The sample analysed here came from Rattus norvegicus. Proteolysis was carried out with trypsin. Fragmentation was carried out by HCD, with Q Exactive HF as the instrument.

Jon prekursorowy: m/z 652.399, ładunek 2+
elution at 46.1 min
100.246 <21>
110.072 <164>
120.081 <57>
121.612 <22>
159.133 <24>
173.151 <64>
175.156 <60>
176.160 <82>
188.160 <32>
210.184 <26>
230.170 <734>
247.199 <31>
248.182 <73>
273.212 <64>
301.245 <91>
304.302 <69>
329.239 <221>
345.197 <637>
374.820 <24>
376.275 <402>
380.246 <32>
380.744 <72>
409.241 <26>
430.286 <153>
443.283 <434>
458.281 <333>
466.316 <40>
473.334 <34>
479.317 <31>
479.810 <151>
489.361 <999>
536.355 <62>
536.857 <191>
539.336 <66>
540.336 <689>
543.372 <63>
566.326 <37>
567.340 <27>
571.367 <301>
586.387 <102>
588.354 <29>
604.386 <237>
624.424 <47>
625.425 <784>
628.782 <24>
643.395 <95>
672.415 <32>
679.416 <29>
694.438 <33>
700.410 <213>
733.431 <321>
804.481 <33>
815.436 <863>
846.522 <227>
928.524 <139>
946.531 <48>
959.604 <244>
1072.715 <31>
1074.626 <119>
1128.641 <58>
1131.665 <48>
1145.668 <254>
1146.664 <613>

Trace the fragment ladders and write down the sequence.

From precursor m/z 652.399 and charge 2+, the neutral mass comes to 1302.783 Da.

y series read C-terminus first; origin at water plus a proton (19.018):
y1 376.275: +357.257 = K(+229.16)
y2 489.361: +113.086 = L/I
y3 604.386: +115.025 = D
y4 733.431: +129.045 = E
y5 846.522: +113.091 = L/I
y6 959.604: +113.082 = L/I
Remainder from the last y ion to MH+: 344.19 = D with the terminal +229.16

b series from the N-terminal end, starting value H+ (1.007):
b1 345.197: +344.190 = D with the terminal +229.16
b2 458.281: +113.084 = L/I
b3 571.367: +113.086 = L/I
b4 700.410: +129.043 = E
b5 815.436: +115.026 = D
b6 928.524: +113.088 = L/I
From the end of the b ladder to the whole peptide (MH+, less water): 357.26 = K(+229.16)

The peptide in the match is (tmt)-DLLEDLK(tmt), at 1302.780 Da by calculation. The steps do not tell L from I, so the letters chosen there are not shown by the ladders.

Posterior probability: 0.90
Also possible: (tmt)-DLIEDLK(tmt) - 0.05
Fragment ions (first sequence): 489.36 y2, 815.44 b5, 230.17 tag ion, 345.20 b1, 376.28 y1, 458.28 b2, 733.43 y4, 571.37 b3, 959.60 y6, 604.39 y3, 846.52 y5, 700.41 b4, 430.29 a2, 928.52 b6, 643.40 precursor-H2O²⁺, 543.37 a3, 672.42 a4